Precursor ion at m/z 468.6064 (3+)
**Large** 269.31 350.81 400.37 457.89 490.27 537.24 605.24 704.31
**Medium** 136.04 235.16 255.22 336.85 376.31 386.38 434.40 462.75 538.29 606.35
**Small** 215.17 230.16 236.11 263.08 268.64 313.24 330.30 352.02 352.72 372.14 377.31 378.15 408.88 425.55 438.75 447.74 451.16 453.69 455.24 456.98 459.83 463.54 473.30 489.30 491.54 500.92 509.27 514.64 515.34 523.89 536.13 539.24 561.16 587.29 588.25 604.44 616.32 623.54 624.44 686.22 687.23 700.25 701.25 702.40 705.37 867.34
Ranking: {"[TMT6plex]-GLHYVDNK[TMT6plex]": 0.99}
Calculated mass: 1402.7974 Da
Protein: Ezrin (EZR, P15311)
Measured neutral mass: 1402.797 Da
Peptide ends: one end was not made by the enzyme
Stretches of unproven order: G1-H3
Peaks accounted for: 350.81 -> b4++, 605.24 -> y3, 537.24 -> b3, 400.37 -> b5++, 457.89 -> b6++, 490.27 -> y2, 269.31 -> b3++, 704.31 -> y4, 462.75 -> p-H2O+++, 376.31 -> y1, 606.35 -> y3 isotope, 538.29 -> b3 isotope, 434.40 -> y5++, 136.04 -> imm(Y), 588.25 -> y3-NH3, 700.25 -> b4, 705.37 -> y4 isotope, 514.64 -> b7++, 509.27 -> a3, 867.34 -> y5, 473.30 -> y2-NH3, 372.14 -> a2, 352.72 -> y4++, 701.25 -> b4 isotope, 587.29 -> y3-H2O, 377.31 -> y1 isotope

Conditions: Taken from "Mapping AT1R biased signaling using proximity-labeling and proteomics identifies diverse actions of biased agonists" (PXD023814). Taxon: Homo sapiens. Conditions of this sample: material: cells (streptavidin-enriched proximity-labeled proteins); genotype: doxycycline-inducible AT1R-APEX overexpression; extract: biotin-streptavidin enrichment; method: TMT multiplexed labeling, Orbitrap. Protein cleavage by trypsin. The experiment used CID for fragmentation. Low-resolution MS/MS; allow 0.5 m/z on fragment masses.